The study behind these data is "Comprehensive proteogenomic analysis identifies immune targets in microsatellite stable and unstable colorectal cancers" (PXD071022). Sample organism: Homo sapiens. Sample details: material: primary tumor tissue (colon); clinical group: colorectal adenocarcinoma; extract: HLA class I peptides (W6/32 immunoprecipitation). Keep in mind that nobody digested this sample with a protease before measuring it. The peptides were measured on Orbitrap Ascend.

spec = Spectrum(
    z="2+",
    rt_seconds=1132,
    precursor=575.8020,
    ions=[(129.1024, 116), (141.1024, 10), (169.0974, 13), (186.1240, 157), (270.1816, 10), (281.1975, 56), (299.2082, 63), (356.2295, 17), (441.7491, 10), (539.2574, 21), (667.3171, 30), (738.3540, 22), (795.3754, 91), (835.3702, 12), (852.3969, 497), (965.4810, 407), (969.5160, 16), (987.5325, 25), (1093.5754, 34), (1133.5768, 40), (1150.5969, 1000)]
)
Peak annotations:
539.2574	y4
667.3171	y5
738.3540	y6
795.3754	y7
852.3969	y8
965.4810	y9
1093.5754	y10
186.1240	b2
299.2082	b3
356.2295	b4
441.7491	b9^2
969.5160	b10
835.3702	y8-NH3
169.0974	b2-NH3
281.1975	b3-H2O
1150.5969	p
Top hit: GKIGGAQNRSY [secure]
Elemental formula: C48H79N17O16
Precursor error: +0.3 ppm
Cleavages seen: 9 of 10
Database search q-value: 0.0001
Protein match: Macrophage migration inhibitory factor (MIF, P14174)
Residues: 66-76
Taxon: Homo sapiens